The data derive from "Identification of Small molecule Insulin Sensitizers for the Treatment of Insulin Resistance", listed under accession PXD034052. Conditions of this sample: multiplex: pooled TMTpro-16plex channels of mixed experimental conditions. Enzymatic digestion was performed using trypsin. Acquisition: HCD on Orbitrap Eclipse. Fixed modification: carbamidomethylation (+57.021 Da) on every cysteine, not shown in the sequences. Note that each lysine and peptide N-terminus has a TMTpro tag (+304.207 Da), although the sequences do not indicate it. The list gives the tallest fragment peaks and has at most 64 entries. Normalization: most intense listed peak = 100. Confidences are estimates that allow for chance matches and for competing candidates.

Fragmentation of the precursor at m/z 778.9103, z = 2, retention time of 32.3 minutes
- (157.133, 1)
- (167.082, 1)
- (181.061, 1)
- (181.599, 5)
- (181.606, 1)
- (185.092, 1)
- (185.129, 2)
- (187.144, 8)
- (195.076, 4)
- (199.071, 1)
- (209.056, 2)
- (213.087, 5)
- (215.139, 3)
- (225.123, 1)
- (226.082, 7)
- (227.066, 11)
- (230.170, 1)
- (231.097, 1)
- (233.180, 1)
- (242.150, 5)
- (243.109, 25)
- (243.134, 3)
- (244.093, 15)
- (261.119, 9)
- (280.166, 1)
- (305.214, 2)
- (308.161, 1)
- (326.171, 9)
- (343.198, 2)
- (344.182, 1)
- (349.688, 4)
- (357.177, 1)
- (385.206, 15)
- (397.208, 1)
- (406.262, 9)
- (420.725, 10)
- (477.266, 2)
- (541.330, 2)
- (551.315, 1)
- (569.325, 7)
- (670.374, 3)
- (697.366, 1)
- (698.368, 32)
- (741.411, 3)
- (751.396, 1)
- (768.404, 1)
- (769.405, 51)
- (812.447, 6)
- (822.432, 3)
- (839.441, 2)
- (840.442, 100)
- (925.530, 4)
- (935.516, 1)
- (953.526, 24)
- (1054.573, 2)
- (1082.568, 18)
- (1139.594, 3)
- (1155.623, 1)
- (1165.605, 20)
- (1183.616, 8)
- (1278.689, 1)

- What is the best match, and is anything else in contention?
  TYEAALETIQN
Probability: 0.99

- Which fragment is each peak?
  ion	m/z
int. AL-28	157.133
int. AL	185.129
int. TI-28	187.144
int. ET-18	213.087
int. TI	215.139
int. LE-18	225.123
int. ET	231.097
int. IQ	242.150
y2-18	243.109
int. LE	243.134
y2-17	244.093
y2	261.119
whole tag	305.214
int. LET-18	326.171
int. TIQ	343.198
int. LET	344.182
y3-17	357.177
int. EAAL	385.206
b1	406.262
a2	541.330
b2-18	551.315
b2	569.325
a3	670.374
b3	698.368
a4	741.411
b4-18	751.396
b4	769.405
a5	812.447
b5-18	822.432
b5	840.442
a6	925.530
b6-18	935.516
b6	953.526
a7	1054.573
b7	1082.568
a8	1155.623
b8-18	1165.605
b8	1183.616
b9-18	1278.689

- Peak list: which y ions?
  y2.

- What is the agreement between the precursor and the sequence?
  Theoretical m/z = 778.9100, thus error = +0.4 ppm.